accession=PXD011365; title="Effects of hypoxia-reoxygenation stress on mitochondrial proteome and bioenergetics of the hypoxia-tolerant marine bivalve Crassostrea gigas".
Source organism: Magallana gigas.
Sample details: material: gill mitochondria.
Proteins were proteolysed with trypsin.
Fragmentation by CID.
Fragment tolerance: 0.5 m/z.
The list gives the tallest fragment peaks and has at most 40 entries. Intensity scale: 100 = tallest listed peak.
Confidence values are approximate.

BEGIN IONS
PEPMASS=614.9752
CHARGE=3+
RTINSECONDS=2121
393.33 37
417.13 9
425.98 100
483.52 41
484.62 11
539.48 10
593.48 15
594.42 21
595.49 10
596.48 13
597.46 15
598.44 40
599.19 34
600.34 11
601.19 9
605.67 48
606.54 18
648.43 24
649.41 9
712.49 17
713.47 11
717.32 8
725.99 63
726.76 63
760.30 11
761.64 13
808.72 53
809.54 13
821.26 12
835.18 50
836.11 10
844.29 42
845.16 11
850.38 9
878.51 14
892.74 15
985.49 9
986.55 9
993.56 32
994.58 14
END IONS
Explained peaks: 393.33: y3 | 425.98: y7++ | 483.52: y8++ | 598.44: y10++ | 648.43: b6 | 649.41: b6 isotope | 725.99: b13++ | 760.30: y13++ | 761.64: b14++ | 808.72: y14++ | 835.18: b15++ | 844.29: y15++ | 850.38: y7 | 878.51: b8 | 993.56: b9 | 994.58: b9 isotope
Suggested sequence: RAPPPETEDSVRDAFR
Posterior probability: 0.99
Molecular formula: C78H123N25O27; Calculated mass: 1841.9020 Da; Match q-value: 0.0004; Order not fixed by the main ion series: P4-E6, T7-E8, S10-D13